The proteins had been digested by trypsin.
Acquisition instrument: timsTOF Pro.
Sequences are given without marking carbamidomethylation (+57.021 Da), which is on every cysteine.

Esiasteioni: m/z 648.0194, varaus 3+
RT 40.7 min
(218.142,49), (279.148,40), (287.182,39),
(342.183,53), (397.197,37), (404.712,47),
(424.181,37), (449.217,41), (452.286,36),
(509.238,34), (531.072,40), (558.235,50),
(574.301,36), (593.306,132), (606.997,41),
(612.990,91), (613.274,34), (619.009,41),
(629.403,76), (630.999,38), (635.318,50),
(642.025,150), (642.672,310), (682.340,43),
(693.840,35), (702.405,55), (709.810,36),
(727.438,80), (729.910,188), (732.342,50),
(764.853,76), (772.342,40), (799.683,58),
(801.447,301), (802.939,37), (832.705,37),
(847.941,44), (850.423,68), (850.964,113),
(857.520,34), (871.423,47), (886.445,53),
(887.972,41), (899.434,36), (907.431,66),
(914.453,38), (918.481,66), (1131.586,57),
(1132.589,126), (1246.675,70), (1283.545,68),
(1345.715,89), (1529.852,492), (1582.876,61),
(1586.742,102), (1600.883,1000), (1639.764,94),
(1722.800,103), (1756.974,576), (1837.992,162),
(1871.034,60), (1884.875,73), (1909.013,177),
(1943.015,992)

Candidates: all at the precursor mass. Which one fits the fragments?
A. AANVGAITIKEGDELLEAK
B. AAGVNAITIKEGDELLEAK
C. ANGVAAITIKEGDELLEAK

Best fit: C

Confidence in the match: very high, 99%
Matched peaks: y5 2+ at 287.182 | y6 +E at 702.405 | y10 at 1131.586 | y12 +TI at 1345.715 | y13 2+ +I at 729.910 | y14 +A at 1529.852 | y15 +A at 1600.883 | y17 +GV at 1756.974 | y18 +N at 1871.034 | b4 at 342.183 | y15-H2O at 1582.876 | p-H2O 3+ at 642.025